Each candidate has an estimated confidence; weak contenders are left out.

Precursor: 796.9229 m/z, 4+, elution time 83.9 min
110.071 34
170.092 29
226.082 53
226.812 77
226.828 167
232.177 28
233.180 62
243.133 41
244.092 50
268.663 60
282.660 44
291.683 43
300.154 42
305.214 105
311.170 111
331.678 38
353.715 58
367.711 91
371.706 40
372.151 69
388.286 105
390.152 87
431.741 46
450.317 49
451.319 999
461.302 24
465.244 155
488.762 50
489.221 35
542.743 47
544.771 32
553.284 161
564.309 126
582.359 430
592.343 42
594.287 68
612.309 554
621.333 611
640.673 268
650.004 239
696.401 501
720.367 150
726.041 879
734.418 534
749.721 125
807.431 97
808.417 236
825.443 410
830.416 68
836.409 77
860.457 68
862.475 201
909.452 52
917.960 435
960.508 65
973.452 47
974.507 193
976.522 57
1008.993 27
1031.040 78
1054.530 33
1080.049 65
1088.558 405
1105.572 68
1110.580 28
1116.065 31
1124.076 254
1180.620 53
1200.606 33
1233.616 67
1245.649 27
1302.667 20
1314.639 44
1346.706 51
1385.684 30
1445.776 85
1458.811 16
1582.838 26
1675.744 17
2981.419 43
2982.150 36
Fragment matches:
* 451.32 = y1 +K[+304.2071]
* 582.36 = y2 +M
* 291.68 = y2++
* 696.40 = y3 +N
* 825.44 = y4 +E
* 465.24 = b1 +[+304.2071]-C[+57.0215]
* 564.31 = b2 +V
* 621.33 = b3 +G
* 734.42 = b4 +I
* 862.48 = b5 +Q
* 976.52 = b6 +N
* 1233.62 = b8 +EQ
* 1346.71 = b9 +L
* 1445.78 = b10 +V
* 1582.84 = b11 +H
* 917.96 = b13++ +HD
* 612.31 = b13+++
* 974.51 = b14++ +I
* 650.00 = b14+++
* 1031.04 = b15++ +I
* 1088.56 = b16++ +D
* 726.04 = b16+++
* 1124.08 = b17++ +A
* 749.72 = b17+++
* 1180.62 = b18++ +I
* 807.43 = y4-H2O
* 808.42 = y4-NH3
* 1302.67 = y20-NH3++
* 909.45 = b13-NH3++
* 1080.05 = b16-NH3++
* 226.08 = int(NE-H2O)
* 243.13 = int(IE)
* 244.09 = int(NE)
* 300.15 = int(IDA)
* 372.15 = int(QNE)
* 390.15 = int(HHD)
* 489.22 = int(VHHD)
* 110.07 = immonium H
* 305.21 = tag ion
Proposed sequence: [+304.2071]-C[+57.0215]VGIQNEQLVHHDIIDAIENMK[+304.2071]
Assignment confidence: 0.99
Elemental formula: C125[13C]14H228N34[15N]4O42S2 | Theoretical neutral mass: 3183.6666 Da | Error: -1.3 ppm | Observed mass: 3183.662 Da

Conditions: Enzyme used for proteolysis: trypsin. Spectra from Orbitrap Fusion Lumos.